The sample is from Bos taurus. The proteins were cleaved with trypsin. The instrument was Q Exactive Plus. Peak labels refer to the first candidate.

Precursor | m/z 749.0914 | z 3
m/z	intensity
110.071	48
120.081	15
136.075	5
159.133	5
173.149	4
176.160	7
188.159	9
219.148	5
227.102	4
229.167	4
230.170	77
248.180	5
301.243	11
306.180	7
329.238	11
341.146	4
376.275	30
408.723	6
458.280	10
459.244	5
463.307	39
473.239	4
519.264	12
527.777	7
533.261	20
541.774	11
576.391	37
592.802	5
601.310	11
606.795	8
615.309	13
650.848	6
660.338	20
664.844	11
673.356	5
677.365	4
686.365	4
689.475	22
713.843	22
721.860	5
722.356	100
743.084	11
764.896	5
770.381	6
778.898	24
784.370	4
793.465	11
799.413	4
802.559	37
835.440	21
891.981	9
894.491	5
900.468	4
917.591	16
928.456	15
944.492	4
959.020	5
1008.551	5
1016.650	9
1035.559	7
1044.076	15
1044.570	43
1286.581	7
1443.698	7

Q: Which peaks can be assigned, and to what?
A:
y1	376.275
y2	463.307
y3	576.391
y4	689.475
y5	802.559
y6	917.591
y7	1016.650
y11++	793.465
y13++	894.491
y14++	959.020
b1	329.238
b2	458.280
b4	660.338
b5++	408.723
b7++	541.774
b8++	615.309
b9++	664.844
b10	1443.698
b10++	722.356
b11++	778.898
b12++	835.440
b13++	891.981
b5-NH3	799.413
b6-NH3	928.456
b7-NH3++	533.261
b8-NH3++	606.795
b10-NH3++	713.843
b11-NH3++	770.381
a1	301.243
p-H2O+++	743.084
immonium H	110.071
immonium F	120.081
cleaved tag	230.170

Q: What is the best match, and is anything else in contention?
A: (+229.16)-VESDREHFVDLLLSK(+229.16), confident

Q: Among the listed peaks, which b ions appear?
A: b1, b2, b4, b5, b7, b8, b9, b10, b11, b12 and b13.

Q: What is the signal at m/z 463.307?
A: The identity of the m/z 463.307 peak is y2: the last 2 residues (SK), charge 1+.

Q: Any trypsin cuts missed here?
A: 1, on the C-terminal side of R5.